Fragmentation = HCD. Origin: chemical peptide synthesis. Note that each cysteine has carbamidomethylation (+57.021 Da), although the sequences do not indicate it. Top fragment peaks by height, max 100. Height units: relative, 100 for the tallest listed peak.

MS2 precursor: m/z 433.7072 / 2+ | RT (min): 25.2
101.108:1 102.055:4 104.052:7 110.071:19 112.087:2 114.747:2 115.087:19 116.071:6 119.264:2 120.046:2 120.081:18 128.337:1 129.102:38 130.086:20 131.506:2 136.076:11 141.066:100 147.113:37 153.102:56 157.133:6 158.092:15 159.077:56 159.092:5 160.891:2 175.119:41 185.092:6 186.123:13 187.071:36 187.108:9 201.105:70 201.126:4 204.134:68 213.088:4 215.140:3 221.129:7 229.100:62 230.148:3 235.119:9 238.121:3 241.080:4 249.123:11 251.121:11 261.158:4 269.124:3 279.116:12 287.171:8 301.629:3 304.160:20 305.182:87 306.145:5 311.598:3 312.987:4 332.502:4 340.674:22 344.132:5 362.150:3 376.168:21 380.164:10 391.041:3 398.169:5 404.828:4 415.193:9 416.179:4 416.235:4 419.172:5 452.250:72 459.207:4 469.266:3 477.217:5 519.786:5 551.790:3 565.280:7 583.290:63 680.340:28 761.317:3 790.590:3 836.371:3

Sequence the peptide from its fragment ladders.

Precursor m/z = 433.7072, charge = 2+, neutral mass = 865.400 Da.

Take water plus a proton (19.018) as the start and read the y series from the C-terminus:
y1 147.113: +128.095 = K
y2 204.134: +57.021 = G
y3 305.182: +101.048 = T
y4 452.250: +147.068 = F
y5 583.290: +131.040 = M
y6 680.340: +97.050 = P
From the end of the y ladder to the whole peptide (MH+): 186.07 = a gap consistent with W, or A + D, or E + G

These steps get as far as {186.07}PMFTGK, leaving the gaps open.

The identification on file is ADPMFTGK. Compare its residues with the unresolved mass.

186.07: AD, 186.064 by calculation
Whole peptide: calculated 865.400 Da, measured 865.400.

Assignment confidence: near certain
Assignments: y1 = 147.113 | y2 = 204.134 | y3 = 305.182 | y4 = 452.250 | y5 = 583.290 | y6 = 680.340 | y6++ = 340.674 | b2 = 187.071 | y1-H2O = 129.102 | y1-NH3 = 130.086 | y2-H2O = 186.123 | y2-NH3 = 187.108 | y3-H2O = 287.171 | y5-H2O = 565.280 | a2 = 159.077 | int. DP-CO = 185.092 | int. PM-CO = 201.105 | int. DP = 213.088 | int. FT-CO = 221.129 | int. PM = 229.100 | int. FT = 249.123 | int. MF-CO = 251.121 | int. MF = 279.116 | int. FTG = 306.145 | int. MFT-H2O = 362.150 | int. PMF = 376.168 | int. MFT = 380.164 | int. PMFT = 477.217 | imm(K) = 101.108 | imm(M) = 104.052 | imm(F) = 120.081